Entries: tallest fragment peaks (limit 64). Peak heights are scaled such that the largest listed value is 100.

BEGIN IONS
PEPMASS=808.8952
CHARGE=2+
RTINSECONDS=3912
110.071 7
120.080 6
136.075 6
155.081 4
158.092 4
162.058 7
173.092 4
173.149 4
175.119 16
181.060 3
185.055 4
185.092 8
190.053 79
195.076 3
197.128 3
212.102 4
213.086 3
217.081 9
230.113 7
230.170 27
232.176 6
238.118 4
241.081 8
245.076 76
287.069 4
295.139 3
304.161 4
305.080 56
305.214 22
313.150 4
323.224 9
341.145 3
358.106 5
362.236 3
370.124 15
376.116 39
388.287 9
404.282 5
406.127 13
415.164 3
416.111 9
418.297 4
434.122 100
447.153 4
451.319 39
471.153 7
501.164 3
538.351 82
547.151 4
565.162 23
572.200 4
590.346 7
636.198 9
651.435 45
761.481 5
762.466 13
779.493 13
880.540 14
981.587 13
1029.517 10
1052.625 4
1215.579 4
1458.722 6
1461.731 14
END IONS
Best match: [Acetyl]-M[Oxidation]DEMATTQISK[TMTpro]
Est. probability: 99%
Modified residues: acetylation on the N-terminus, oxidation on M1 and a TMTpro tag on K11; Precursor mass error: +0.0 ppm; Bonds covered: 10 of 10; Protein: Plastin-3 (Pls3, Q99K51); Protein positions: 1-11; Measured neutral mass: 1615.776 Da
Ions assigned: 434.122 is b3, 538.351 is y2, 190.053 is b1, 245.076 is internal DE, 305.080 is b2, 651.435 is y3, 451.319 is y1, 376.116 is internal DEM, 565.162 is b4, 305.214 is tag ion, 370.124 is b3-CH4SO, 880.540 is y5, 406.127 is a3, 981.587 is y6, 779.493 is y4, 762.466 is y4-NH3, 416.111 is b3-H2O, 217.081 is internal DE-CO, 636.198 is b5, 241.081 is b2-CH4SO, 162.058 is a1, 230.113 is internal TQ, 761.481 is y4-H2O, 358.106 is internal DEM-H2O, 155.081 is internal AT-H2O, 447.153 is internal DEMA, 287.069 is b2-H2O, 1052.625 is y7, 572.200 is b5-CH4SO, 173.092 is internal AT, 212.102 is internal TQ-H2O, 547.151 is b4-H2O, 501.164 is b4-CH4SO

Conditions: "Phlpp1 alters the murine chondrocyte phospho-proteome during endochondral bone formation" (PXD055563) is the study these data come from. Biological source: Mus musculus. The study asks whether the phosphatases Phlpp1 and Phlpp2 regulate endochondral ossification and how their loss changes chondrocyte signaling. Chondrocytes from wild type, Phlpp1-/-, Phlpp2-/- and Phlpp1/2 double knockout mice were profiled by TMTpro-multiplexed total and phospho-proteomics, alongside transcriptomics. The sample: material: chondrocytes; extract: total protein (unenriched); fraction: 12. Protease for the digest: trypsin. Measurements were performed with Orbitrap Fusion Lumos as the instrument.